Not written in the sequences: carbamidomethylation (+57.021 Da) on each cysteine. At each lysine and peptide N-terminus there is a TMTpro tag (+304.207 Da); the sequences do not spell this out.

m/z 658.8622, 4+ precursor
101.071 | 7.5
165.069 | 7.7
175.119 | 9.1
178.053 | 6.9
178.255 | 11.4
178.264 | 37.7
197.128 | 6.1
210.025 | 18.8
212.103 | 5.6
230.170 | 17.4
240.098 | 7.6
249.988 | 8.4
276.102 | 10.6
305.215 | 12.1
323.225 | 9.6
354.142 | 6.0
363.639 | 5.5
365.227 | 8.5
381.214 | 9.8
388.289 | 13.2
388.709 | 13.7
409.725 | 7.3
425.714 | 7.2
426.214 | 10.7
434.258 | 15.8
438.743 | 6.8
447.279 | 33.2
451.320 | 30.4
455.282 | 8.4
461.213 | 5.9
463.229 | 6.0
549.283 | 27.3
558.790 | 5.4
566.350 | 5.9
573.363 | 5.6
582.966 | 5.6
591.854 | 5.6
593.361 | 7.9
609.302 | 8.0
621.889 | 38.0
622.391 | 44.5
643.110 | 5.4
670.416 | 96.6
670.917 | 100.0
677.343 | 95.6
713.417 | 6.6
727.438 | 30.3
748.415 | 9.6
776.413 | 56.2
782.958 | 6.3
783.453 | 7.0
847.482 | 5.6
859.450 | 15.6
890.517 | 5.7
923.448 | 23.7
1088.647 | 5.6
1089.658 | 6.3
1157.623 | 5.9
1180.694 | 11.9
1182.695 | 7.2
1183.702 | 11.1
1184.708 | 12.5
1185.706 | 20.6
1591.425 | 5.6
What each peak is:
451.320 y1
566.350 y2
713.417 y3
573.363 y4++
621.889 y5++
670.416 y6++
447.279 y6+++
727.438 y7++
434.258 b1
549.283 b2
677.343 b3
776.413 b4
923.448 b5
782.958 y8-NH3++
859.450 b5-CH4SO
748.415 a4
212.103 int NP
276.102 int M[+15.9949]Q
101.071 immonium Q
305.215 whole tag
622.391 y5++ isotope
670.917 y6++ isotope
783.453 y8-NH3++ isotope
Call: EDQVM[+15.9949]QQNPPKFDK - 99%
PTMs: oxidation on M5
Formula: C97[13C]21H189N23[15N]6O35S
Monoisotopic mass: 2631.4148 Da
Precursor error: +1.8 ppm
Matched intensity: 64%
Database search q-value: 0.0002
Precursor neutral mass: 2631.420 Da
Order taken from the database: none

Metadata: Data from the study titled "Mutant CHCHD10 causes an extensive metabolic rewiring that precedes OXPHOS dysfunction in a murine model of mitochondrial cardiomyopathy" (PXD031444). Sample origin: Mus musculus. Proteins were cut into peptides with trypsin. The instrument was Orbitrap Fusion Lumos, and the fragmentation method was HCD.